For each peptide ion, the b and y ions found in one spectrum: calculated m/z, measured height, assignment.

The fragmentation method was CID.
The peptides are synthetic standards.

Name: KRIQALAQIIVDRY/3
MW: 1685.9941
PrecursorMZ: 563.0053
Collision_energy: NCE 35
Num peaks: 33
182.081 302 y1
227.108 35 y3^2
285.203 13 b2
299.195 3 b5^2
333.184 31 y5^2
338.182 74 y2
355.737 40 b6^2
391.256 32 b7^2
398.287 37 b3
453.209 141 y3
455.285 290 b8^2
489.274 55 y8^2
511.827 588 b9^2
526.346 59 b4
552.278 389 y4
568.369 19 b10^2
581.335 20 y10^2
597.383 64 b5
617.903 79 b11^2
645.364 14 y11^2
665.362 513 y5
675.417 52 b12^2
710.467 77 b6
753.467 999 b13^2
778.446 234 y6
781.504 97 b7
906.504 31 y7
909.563 66 b8
977.541 16 y8
1022.647 15 b9
1090.625 4 y9
1135.731 4 b10
1161.663 1 y10

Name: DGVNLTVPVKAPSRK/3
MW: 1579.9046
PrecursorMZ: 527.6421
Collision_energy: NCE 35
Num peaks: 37
173.056 12 b2
244.153 61 y4^2
272.124 38 b3
279.672 9 y5^2
303.214 2 y2
343.719 22 y6^2
386.167 20 b4
390.246 3 y3
393.253 6 y7^2
487.299 60 y4
491.314 79 y9^2
499.251 59 b5
512.295 29 b10^2
541.838 316 y10^2
547.814 14 b11^2
558.336 36 y5
596.340 16 b12^2
598.380 196 y11^2
600.299 15 b6
639.856 9 b13^2
655.401 999 y12^2
686.431 19 y6
699.367 19 b7
704.935 75 y13^2
717.907 13 b14^2
733.446 68 y14^2
785.499 4 y7
796.420 3 b8
882.552 23 y8
895.488 6 b9
981.620 1 y9
1023.583 1 b10
1082.668 1 y10
1094.620 1 b11
1191.673 1 b12
1195.752 1 y11
1278.705 1 b13

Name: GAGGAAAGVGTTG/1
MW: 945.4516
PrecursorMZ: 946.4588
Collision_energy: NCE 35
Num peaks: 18
278.135 3 y3
314.146 22 b5
335.156 14 y4
385.183 76 b6
434.225 49 y5
456.220 205 b7
491.246 350 y6
513.242 200 b8
562.283 459 y7
612.310 999 b9
633.320 252 y8
669.331 296 b10
704.357 44 y9
761.379 55 y10
770.379 399 b11
818.400 315 y11
871.427 747 b12
889.437 12 y12

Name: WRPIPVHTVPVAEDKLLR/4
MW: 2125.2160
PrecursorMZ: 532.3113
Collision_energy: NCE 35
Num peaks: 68
172.097 1 b2^2
175.119 75 y1
177.132 4 y4^3
201.147 51 y3^2
215.475 20 y5^3
220.624 9 b3^2
258.489 4 y6^3
265.195 164 y4^2
277.166 41 b4^2
282.168 13 y7^3
288.203 154 y2
296.173 17 b7^3
315.191 38 y8^3
322.708 571 y5^2
325.692 434 b5^2
343.188 104 b2
375.227 61 b6^2
380.564 20 y10^3
387.229 81 y6^2
395.229 27 b10^3
401.287 479 y3
414.247 36 y11^3
422.748 151 y7^2
428.252 16 b11^3
440.240 41 b3
443.756 254 b7^2
451.931 12 b12^3
459.933 789 y12^3
472.282 202 y8^2
492.956 54 y13^3
494.280 317 b8^2
520.809 999 y9^2
529.382 16 y4
533.288 4 b14^3
543.814 140 b9^2
553.325 259 b4
570.343 311 y10^2
592.340 63 b10^2
595.352 69 y16^3
613.681 44 b16^3
620.867 669 y11^2
641.875 277 b11^2
644.409 253 y5
647.386 97 y17^3
650.377 109 b5
677.393 172 b12^2
689.396 412 y12^2
738.930 26 y13^2
741.914 291 b13^2
749.446 705 b6
773.452 123 y6
787.457 36 y14^2
799.428 227 b14^2
843.999 7 y15^2
844.489 156 y7
863.475 26 b15^2
886.505 16 b7
892.525 14 y16^2
943.557 27 y8
970.576 3 y17^2
976.559 1 b17^2
987.552 6 b8
1040.610 124 y9
1086.621 89 b9
1139.678 14 y10
1240.726 3 y11
1353.779 1 b12
1377.785 1 y12

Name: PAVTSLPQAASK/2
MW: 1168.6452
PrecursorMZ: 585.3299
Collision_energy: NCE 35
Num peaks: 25
169.097 84 b2
234.145 58 y2
268.166 220 b3
301.169 5 y6^2
305.182 29 y3
369.213 149 b4
376.219 40 y4
401.227 5 y8^2
451.751 13 y9^2
456.245 88 b5
501.285 25 y10^2
504.278 15 y5
536.803 4 y11^2
569.329 253 b6
601.330 999 y6
666.382 5 b7
714.414 266 y7
794.441 14 b8
801.446 484 y8
865.478 30 b9
902.494 707 y9
936.515 73 b10
1001.563 421 y10
1023.547 23 b11
1072.600 67 y11

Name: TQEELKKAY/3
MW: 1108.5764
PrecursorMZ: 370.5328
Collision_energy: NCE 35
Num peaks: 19
182.081 51 y1
191.110 1 y3^2
230.114 195 b2
253.118 22 y2
255.158 10 y4^2
311.700 999 y5^2
359.156 596 b3
376.221 16 y6^2
381.213 30 y3
429.240 7 b7^2
440.742 837 y7^2
464.759 45 b8^2
488.199 124 b4
504.772 643 y8^2
509.308 32 y4
601.283 2 b5
622.392 14 y5
729.378 1 b6
751.435 4 y6

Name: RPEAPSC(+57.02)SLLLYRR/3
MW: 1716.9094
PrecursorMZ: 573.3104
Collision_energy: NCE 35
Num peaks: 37
166.114 3 y2^2
175.119 174 y1
254.161 171 b2
276.150 120 b5^2
304.187 48 y4^2
319.666 37 b6^2
331.220 26 y2
360.729 57 y5^2
383.204 161 b3
417.271 93 y6^2
443.198 114 b8^2
454.241 115 b4
460.787 154 y7^2
494.283 142 y3
499.740 85 b9^2
540.803 248 y8^2
551.294 280 b5
556.282 282 b10^2
607.367 138 y4
612.824 76 b11^2
632.845 129 y10^2
638.326 72 b6
668.364 999 y11^2
694.356 61 b12^2
720.452 369 y5
772.406 708 b13^2
781.411 892 y13^2
798.356 40 b7
833.536 271 y6
885.388 468 b8
920.568 34 y7
998.472 197 b9
1080.598 2 y8
1111.556 32 b10
1224.641 14 b11
1335.720 7 y11
1387.704 19 b12

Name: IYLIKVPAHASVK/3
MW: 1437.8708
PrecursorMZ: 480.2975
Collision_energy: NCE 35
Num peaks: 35
147.113 6 y1
167.110 1 y3^2
202.629 1 y4^2
246.181 4 y2
271.158 23 y5^2
277.155 258 b2
306.677 4 y6^2
316.213 6 b5^2
333.213 12 y3
355.203 106 y7^2
365.747 10 b6^2
390.239 81 b3
404.737 75 y8^2
414.273 9 b7^2
449.792 15 b8^2
468.785 229 y9^2
503.323 20 b4
518.321 22 b9^2
525.327 192 y10^2
541.309 27 y5
553.840 10 b10^2
581.869 999 y11^2
597.356 41 b11^2
612.346 18 y6
631.418 11 b5
646.890 16 b12^2
663.401 411 y12^2
709.399 240 y7
730.486 26 b6
808.468 80 y8
898.576 9 b8
936.562 21 y9
1035.635 1 b9
1049.647 2 y10
1162.731 1 y11